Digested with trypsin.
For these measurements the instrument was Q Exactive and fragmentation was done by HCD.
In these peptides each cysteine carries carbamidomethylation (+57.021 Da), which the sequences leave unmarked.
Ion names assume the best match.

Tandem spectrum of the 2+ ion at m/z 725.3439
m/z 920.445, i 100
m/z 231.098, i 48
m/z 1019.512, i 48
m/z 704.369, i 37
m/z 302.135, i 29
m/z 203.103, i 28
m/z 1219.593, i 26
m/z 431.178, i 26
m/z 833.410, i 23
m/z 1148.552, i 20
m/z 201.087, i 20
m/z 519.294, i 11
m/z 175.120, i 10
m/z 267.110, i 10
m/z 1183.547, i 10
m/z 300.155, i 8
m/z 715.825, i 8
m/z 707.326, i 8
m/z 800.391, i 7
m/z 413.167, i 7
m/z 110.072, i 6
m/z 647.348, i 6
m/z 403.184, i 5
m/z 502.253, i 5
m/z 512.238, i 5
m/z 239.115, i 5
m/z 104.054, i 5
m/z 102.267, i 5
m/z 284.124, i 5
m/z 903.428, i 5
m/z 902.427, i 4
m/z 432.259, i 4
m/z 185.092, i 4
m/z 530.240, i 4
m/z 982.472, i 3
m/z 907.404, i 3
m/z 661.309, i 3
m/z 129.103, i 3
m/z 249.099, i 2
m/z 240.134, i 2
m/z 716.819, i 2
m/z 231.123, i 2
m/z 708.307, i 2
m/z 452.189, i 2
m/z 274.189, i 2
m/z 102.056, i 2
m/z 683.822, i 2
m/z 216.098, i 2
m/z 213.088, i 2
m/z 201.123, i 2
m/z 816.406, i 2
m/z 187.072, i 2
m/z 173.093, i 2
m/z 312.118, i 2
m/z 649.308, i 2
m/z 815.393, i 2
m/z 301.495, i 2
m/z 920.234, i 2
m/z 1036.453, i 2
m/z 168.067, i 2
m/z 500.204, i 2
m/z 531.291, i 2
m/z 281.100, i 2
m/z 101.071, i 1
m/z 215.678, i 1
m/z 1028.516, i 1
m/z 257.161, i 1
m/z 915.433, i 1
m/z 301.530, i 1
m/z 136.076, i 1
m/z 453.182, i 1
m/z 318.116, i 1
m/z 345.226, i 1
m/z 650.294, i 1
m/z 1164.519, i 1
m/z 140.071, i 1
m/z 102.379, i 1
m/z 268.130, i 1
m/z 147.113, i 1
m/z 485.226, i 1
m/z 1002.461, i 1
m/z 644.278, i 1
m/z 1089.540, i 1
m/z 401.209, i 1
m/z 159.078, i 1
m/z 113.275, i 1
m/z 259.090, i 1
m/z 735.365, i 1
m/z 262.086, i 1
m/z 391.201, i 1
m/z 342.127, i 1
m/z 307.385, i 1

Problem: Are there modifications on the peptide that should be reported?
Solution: Nope.

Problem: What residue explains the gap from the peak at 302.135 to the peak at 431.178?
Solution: With a residue mass of 129.043, glutamate (E) matches the gap of 129.043.

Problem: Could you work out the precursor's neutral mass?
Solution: That works out to 1448.673 Da: (m/z − 1.00728) × 2.

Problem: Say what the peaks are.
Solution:
y9	920.445
b2	231.098
y10	1019.512
y7	704.369
b3	302.135
a2	203.103
y12	1219.593
b4	431.178
y8	833.410
y11	1148.552
int EA	201.087
y5	519.294
y1	175.120
int AEV	300.155
b4-H2O	413.167
y6	647.348
a4	403.184
a5	502.253
b5-H2O	512.238
b3-H2O	284.124
y9-NH3	903.428
y9-H2O	902.427
y4	432.259
b5	530.240
y2	274.189
Imm-E	102.056
int QS	216.098
b2-H2O	213.088
int EG	187.072
int EA-CO	173.093
y8-H2O	815.393
Imm-Q	101.071
y2-NH3	257.161
y3	345.226
int SA	159.078

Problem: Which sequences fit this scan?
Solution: TEAEVSEGQSSAVR - near certain

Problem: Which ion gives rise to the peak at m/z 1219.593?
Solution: m/z 1219.593 is identified as y12, representing the last 12 residues (AEVSEGQSSAVR), charge 1+.

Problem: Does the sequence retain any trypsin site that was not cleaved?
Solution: No.

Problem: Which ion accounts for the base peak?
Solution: The ion observed at m/z 920.445 is y9. It represents the last 9 residues (SEGQSSAVR), charge 1+.